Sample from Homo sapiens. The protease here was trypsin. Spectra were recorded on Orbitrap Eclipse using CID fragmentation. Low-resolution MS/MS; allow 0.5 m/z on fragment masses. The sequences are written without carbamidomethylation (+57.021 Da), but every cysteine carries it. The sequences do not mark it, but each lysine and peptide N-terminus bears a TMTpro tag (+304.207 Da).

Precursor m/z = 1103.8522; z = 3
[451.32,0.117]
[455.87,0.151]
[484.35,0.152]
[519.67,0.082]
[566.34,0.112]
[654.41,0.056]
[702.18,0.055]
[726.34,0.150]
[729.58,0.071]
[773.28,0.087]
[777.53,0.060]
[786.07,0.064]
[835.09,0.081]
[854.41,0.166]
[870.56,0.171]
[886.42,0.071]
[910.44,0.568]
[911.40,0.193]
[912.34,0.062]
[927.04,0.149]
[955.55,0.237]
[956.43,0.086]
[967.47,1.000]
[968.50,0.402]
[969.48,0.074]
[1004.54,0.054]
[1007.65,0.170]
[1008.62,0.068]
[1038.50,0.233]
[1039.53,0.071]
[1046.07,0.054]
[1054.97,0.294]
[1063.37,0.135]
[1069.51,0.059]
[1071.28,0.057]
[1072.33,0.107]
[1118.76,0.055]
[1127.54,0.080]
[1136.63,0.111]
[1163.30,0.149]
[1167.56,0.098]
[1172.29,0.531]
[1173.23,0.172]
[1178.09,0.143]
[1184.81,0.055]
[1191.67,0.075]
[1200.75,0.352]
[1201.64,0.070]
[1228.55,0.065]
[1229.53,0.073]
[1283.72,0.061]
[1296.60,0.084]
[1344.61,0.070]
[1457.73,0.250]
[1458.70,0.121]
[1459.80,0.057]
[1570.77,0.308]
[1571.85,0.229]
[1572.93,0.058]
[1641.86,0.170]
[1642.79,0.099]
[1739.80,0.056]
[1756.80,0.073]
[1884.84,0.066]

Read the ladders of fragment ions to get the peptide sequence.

Precursor m/z 1103.8522, charge 3+, neutral mass 3308.535 Da.

y ions, from the C-terminus, starting at water plus a proton (19.018):
y1 451.32: +432.30 = K(+304.21)
y2 566.34: +115.02 = D
y3 726.34: +160.00 = C(+57.02)
y5 910.44: +184.10 = a gap that could be A + L/I, or P + S
y6 967.47: +57.03 = G
y7 1038.50: +71.03 = A
y8 1167.56: +129.06 = E
y9 1296.60: +129.04 = E
y ion 1739.80: +443.20 = a gap of unknown composition
From the end of the y ladder to the whole peptide (MH+): 1569.74 = a gap of unknown composition

b fragments, read from the N-terminus, starting with one proton (1.007):
b ion 654.41: +653.40 = a gap that could be W + Y, after taking off the terminal +304.21
b ion 854.41: +200.00 = a gap that could be A + E, or L/I + S, or T + V
b ion 955.55: +101.14 = T
b ion 1229.53: +273.98 = a gap that could be C(+57.02) + N, or H + H
b ion 1344.61: +115.08 = D
b ion 1457.73: +113.12 = L/I
b ion 1570.77: +113.04 = L/I
b ion 1641.86: +71.09 = A
b ion 1756.80: +114.94 = D
b ion 1884.84: +128.04 = Q

Between the cleavages of b 1884.84 and y 1296.60, by the precursor mass: 129.11 = E

The steps fix [653.40][200.00]T[273.98]DLLADQEEEAG[184.10]CDK, where a mass stands for residues that they leave open. Leu and Ile weigh the same, so both are written L.

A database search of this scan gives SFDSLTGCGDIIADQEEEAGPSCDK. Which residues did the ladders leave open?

653.40 = [TMTpro]-SFD (calculated 653.335)
200.00 = SL (calculated 200.116)
273.98 = GC[Carbamidomethyl]G (calculated 274.074)
184.10 = PS (calculated 184.085)
Whole peptide: calculated 3308.531 Da, measured 3308.535.

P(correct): 0.99
Fragment matches: 451.32 -> y1, 455.87 -> y5^2, 484.35 -> y6^2, 519.67 -> y7^2, 566.34 -> y2, 654.41 -> b3, 726.34 -> y3, 786.07 -> b12^2, 835.09 -> y12^2, 854.41 -> b5, 870.56 -> y13^2, 910.44 -> y5, 911.40 -> y5 isotope, 927.04 -> y14^2, 955.55 -> b6, 956.43 -> b6 isotope, 967.47 -> y6, 968.50 -> y6 isotope, 1007.65 -> b16^2, 1038.50 -> y7, 1039.53 -> y7 isotope, 1069.51 -> y17^2, 1072.33 -> b17^2, 1127.54 -> b18-18^2, 1136.63 -> b18^2, 1163.30 -> b19-18^2, 1167.56 -> y8, 1172.29 -> b19^2, 1178.09 -> y19^2, 1191.67 -> b20-18^2, 1200.75 -> b20^2, 1228.55 -> y20^2, 1229.53 -> b9, 1283.72 -> b22-18^2, 1296.60 -> y9, 1344.61 -> b10, 1457.73 -> b11, 1458.70 -> b11 isotope, 1570.77 -> b12, 1571.85 -> b12 isotope, 1641.86 -> b13, 1642.79 -> b13 isotope, 1739.80 -> y13, 1756.80 -> b14, 1884.84 -> b15